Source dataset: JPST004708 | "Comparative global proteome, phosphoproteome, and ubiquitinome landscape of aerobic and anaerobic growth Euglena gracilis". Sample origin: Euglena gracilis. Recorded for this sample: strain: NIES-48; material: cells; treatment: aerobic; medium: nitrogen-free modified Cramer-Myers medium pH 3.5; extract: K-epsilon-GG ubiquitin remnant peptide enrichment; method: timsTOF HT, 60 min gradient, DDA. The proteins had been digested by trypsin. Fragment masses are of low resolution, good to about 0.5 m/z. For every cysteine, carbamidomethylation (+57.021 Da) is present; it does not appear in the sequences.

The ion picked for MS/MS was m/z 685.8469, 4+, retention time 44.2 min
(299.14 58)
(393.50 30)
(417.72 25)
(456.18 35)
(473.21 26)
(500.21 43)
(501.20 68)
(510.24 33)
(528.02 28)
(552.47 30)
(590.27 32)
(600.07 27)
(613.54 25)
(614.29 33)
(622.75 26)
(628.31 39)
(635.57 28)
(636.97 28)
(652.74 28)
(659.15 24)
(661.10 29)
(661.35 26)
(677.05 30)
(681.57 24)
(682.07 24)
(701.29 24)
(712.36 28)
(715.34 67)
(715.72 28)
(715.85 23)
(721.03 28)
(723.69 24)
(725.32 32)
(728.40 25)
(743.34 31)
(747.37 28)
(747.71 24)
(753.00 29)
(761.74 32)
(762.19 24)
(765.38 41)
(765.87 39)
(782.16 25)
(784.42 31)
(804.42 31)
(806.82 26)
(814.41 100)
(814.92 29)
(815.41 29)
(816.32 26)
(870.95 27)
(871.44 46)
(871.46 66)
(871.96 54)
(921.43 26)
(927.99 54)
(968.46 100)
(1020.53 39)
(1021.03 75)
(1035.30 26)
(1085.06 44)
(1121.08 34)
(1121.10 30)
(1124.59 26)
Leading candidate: SDANLAEADIIVVNGHEIKCIMATR 0.90
PTMs: only the fixed ones
Elemental formula: C115H194N34O39S2
Matched intensity: 29%
Bond coverage: 8 of 24
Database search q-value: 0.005
Neutral mass: 2739.358 Da
Order not shown by the fragments: S1-L5, A8-D9, N14-R25
Fragment annotation:
(299.14 58) unassigned
(393.50 30) unassigned
(417.72 25) unassigned
(456.18 35) unassigned
(473.21 26) a5
(500.21 43) unassigned
(501.20 68) b5
(510.24 33) unassigned
(528.02 28) unassigned
(552.47 30) unassigned
(590.27 32) unassigned
(600.07 27) unassigned
(613.54 25) unassigned
(614.29 33) unassigned
(622.75 26) unassigned
(628.31 39) unassigned
(635.57 28) unassigned
(636.97 28) unassigned
(652.74 28) unassigned
(659.15 24) unassigned
(661.10 29) unassigned
(661.35 26) unassigned
(677.05 30) unassigned
(681.57 24) p-H2O⁴⁺
(682.07 24) unassigned
(701.29 24) b7
(712.36 28) unassigned
(715.34 67) y12²⁺
(715.72 28) unassigned
(715.85 23) unassigned
(721.03 28) unassigned
(723.69 24) unassigned
(725.32 32) unassigned
(728.40 25) unassigned
(743.34 31) unassigned
(747.37 28) unassigned
(747.71 24) y20³⁺
(753.00 29) unassigned
(761.74 32) unassigned
(762.19 24) unassigned
(765.38 41) y13²⁺
(765.87 39) unassigned
(782.16 25) unassigned
(784.42 31) unassigned
(804.42 31) unassigned
(806.82 26) unassigned
(814.41 100) y14²⁺
(814.92 29) unassigned
(815.41 29) unassigned
(816.32 26) unassigned
(870.95 27) unassigned
(871.44 46) unassigned
(871.46 66) y15²⁺
(871.96 54) unassigned
(921.43 26) unassigned
(927.99 54) y16²⁺
(968.46 100) unassigned
(1020.53 39) unassigned
(1021.03 75) y18²⁺
(1035.30 26) unassigned
(1085.06 44) y19²⁺
(1121.08 34) y20²⁺
(1121.10 30) unassigned
(1124.59 26) unassigned